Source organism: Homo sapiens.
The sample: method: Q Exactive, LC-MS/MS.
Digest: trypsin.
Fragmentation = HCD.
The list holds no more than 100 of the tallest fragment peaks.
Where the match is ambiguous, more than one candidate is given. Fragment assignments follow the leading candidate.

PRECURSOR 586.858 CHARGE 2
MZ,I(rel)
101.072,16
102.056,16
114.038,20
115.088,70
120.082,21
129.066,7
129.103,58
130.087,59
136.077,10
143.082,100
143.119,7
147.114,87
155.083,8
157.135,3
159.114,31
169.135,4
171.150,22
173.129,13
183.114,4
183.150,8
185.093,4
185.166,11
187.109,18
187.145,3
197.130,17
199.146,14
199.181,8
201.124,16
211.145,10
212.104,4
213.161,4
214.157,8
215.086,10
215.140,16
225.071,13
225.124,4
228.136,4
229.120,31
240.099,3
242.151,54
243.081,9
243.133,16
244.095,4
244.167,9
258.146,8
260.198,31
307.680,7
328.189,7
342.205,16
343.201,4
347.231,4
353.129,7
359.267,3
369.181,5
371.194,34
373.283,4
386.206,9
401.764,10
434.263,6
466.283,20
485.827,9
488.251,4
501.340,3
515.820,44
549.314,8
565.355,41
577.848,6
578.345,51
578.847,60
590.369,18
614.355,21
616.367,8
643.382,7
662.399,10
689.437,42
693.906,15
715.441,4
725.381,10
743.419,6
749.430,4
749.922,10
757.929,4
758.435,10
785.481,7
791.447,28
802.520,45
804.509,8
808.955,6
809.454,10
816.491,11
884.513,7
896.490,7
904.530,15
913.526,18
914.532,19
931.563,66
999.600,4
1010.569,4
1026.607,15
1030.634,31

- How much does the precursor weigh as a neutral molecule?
  1171.701 Da, where the mass equals 2 times (m/z − 1.00728).

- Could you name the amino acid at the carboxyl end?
  Lysine [K].

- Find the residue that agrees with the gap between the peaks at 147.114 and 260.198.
  Observed difference: 113.084. Matching residue: leucine or isoleucine (L/I). Residue mass: 113.084.

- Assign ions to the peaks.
  b1 = 143.082, y1 = 147.114, a1 = 115.088, y8 = 931.563, p-NH3++ isotope = 578.847, y1-NH3 = 130.087, y1-H2O = 129.103, b2 = 242.151, p-NH3++ = 578.345, y7 = 802.520, y9++ = 515.820, y6 = 689.437, b3 = 371.194, int(VE) = 229.120, y9 = 1030.634, y2 = 260.198, y8++ = 466.283, y8-NH3 = 914.532, y5 = 590.369, int(EI) = 243.133, int(VEI) = 342.205, int(SL) = 201.124, imm E = 102.056, int(EI-CO) = 215.140, b9 = 1026.607, int(SL-CO) = 173.129, int(IV-CO) = 185.166, y7++ = 401.764, b7-NH3 = 809.454, a2 = 214.157, b8-NH3 = 896.490, y4 = 434.263, p-H2O++ = 577.848, int(IV) = 213.161, y3 = 347.231, a3 = 343.201, int(SL-H2O) = 183.114, int(EI-H2O) = 225.124

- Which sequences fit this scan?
  (carb)-VVEIVRSSLK
Conf.: very high